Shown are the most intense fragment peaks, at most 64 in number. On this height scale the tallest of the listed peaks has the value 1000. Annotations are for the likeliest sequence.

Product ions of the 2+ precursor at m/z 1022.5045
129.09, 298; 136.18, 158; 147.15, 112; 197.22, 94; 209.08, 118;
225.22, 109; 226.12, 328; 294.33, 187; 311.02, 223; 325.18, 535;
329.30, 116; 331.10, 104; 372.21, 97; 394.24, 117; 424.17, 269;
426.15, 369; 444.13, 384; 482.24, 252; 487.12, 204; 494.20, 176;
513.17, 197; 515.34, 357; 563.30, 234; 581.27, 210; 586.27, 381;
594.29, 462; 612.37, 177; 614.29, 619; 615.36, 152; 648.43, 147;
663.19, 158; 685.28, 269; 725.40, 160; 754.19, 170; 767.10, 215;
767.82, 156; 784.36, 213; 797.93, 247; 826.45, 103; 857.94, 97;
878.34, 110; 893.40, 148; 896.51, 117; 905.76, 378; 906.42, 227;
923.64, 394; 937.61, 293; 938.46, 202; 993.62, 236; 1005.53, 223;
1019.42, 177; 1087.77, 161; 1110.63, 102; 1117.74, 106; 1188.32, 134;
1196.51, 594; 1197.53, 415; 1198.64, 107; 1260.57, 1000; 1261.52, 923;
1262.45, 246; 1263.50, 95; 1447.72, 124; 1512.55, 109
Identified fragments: 147.15 (y1); 494.20 (y4); 581.27 (y5); 1260.57 (y12); 937.61 (y19²⁺); 325.18 (b4); 614.29 (b7); 685.28 (b8); 784.36 (b9); 938.46 (b11); 129.09 (y1-H2O); 563.30 (y5-H2O); 394.24 (b5-H2O); 482.24 (b6-NH3); 586.27 (a7); 615.36 (b7+i); 1261.52 (y12+i)
Top candidate: AVPGSSDAVPGIGNIQSEAM(+15.99)K
Match confidence: 99%
Monoisotopic mass: 2042.9943 Da; Mass error: +0.1 ppm; Share of listed intensity explained: 38%; Bonds covered: 9 of 20; Measured neutral mass: 2042.994 Da

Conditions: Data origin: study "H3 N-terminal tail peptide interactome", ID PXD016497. The sample was sourced from Xenopus laevis. Sample details: material: egg extract; extract: biotinylated H3.3 N-terminal tail peptide pull-down, streptavidin beads. The peptides result from digestion with trypsin. MS instrument: Orbitrap Fusion | fragmentation: HCD. Fragment masses are of low resolution, good to about 0.5 m/z.